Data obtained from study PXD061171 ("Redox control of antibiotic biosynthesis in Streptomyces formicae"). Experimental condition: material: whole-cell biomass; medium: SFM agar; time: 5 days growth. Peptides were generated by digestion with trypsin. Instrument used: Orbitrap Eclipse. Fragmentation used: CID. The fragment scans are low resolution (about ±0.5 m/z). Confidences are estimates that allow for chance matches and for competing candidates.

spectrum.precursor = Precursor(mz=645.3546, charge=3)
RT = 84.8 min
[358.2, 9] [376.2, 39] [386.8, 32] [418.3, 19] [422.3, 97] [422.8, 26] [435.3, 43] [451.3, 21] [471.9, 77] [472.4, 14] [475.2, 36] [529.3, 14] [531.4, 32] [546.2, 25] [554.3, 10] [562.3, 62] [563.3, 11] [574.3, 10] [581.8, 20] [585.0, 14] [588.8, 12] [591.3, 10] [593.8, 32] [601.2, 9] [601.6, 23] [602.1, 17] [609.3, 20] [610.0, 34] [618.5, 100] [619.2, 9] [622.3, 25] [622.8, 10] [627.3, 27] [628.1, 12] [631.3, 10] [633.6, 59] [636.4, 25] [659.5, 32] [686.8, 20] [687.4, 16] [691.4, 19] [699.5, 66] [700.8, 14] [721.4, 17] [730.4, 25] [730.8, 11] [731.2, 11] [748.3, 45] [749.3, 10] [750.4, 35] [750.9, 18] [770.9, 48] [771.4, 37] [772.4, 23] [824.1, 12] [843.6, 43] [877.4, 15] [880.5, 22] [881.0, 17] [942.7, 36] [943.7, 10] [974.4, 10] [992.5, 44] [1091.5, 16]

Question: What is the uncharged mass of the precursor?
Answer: Using (m/z − 1.00728) × 3, the mass is 1933.042 Da.

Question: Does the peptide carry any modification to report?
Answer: Yes, this peptide carries a TMTpro tag on the N-terminus.

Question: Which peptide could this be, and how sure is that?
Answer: [+304.2071]-LIQIAVDEGESVNSR
Confidence in the match: high

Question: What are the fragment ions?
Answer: 358.2 [y3-18] | 376.2 [y3] | 418.3 [b1] | 475.2 [y4] | 529.3 [b7^2] | 531.4 [b2] | 546.2 [y10^2] | 562.3 [y5] | 563.3 [y5 M+1] | 581.8 [y11^2] | 585.0 [b8-18^2] | 593.8 [b8^2] | 622.3 [b9^2] | 659.5 [b3] | 686.8 [b10^2] | 691.4 [y6] | 721.4 [b11-18^2] | 730.4 [b11^2 or y7-18] | 748.3 [y7] | 749.3 [y7 M+1] | 770.9 [b12-18^2] | 843.6 [b5] | 877.4 [y8] | 880.5 [b14^2] | 942.7 [b6] | 943.7 [b6 M+1] | 992.5 [y9] | 1091.5 [y10]

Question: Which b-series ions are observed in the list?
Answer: b1, b2, b3, b5, b6, b7, b8, b9, b10 and b14.

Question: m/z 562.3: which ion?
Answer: The peak at m/z 562.3 comes from y5, that is, the last 5 residues (SVNSR), charge 1+.